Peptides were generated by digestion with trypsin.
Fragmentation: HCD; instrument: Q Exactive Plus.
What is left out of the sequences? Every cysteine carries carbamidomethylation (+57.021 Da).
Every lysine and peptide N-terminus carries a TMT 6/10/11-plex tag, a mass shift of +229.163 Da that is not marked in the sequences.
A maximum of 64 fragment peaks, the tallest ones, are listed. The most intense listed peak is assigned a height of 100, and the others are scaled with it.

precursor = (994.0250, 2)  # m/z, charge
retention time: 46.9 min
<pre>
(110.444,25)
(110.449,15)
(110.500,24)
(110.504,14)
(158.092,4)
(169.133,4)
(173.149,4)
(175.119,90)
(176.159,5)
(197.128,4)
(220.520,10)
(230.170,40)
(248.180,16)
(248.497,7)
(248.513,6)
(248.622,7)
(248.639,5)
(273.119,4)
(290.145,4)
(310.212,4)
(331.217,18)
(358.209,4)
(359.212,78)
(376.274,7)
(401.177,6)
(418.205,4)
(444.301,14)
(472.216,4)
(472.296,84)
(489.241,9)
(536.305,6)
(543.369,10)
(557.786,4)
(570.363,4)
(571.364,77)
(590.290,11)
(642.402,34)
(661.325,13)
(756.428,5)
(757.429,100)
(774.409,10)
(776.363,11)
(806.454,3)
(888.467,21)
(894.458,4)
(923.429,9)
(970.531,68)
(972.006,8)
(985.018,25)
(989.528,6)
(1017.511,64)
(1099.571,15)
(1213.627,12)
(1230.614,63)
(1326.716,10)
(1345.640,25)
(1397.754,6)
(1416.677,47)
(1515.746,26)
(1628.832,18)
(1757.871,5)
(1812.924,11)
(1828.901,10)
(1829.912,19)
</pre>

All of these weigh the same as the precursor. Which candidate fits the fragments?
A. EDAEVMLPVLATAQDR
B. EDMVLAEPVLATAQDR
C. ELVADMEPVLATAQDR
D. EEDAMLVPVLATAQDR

Answer C: ELVADMEPVLATAQDR. Matched b and y fragment ions: 15 for A, 17 for B, 25 for C and 15 for D.

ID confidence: 99%
Fragment ions: 175.119 -> y1 +R, 290.145 -> y2 +D, 418.205 -> y3 +Q, 489.241 -> y4 +A, 590.290 -> y5 +T, 661.325 -> y6 +A, 774.409 -> y7 +L, 970.531 -> y9 +PV, 1099.571 -> y10 +E, 1230.614 -> y11 +M, 1345.640 -> y12 +D, 1416.677 -> y13 +A, 1515.746 -> y14 +V, 1628.832 -> y15 +L, 359.212 -> b1 +E, 472.296 -> b2 +L, 571.364 -> b3 +V, 642.402 -> b4 +A, 757.429 -> b5 +D, 888.467 -> b6 +M, 1017.511 -> b7 +E, 1213.627 -> b9 +PV, 1326.716 -> b10 +L, 1397.754 -> b11 +A, 1812.924 -> b15, 158.092 -> y1-NH3, 273.119 -> y2-NH3, 401.177 -> y3-NH3, 472.216 -> y4-NH3, 331.217 -> a1, 444.301 -> a2, 543.369 -> a3, 985.018 -> precursor-H2O²⁺, 169.133 -> int. PV-CO, 197.128 -> int. PV, 310.212 -> int. PVL, 230.170 -> whole tag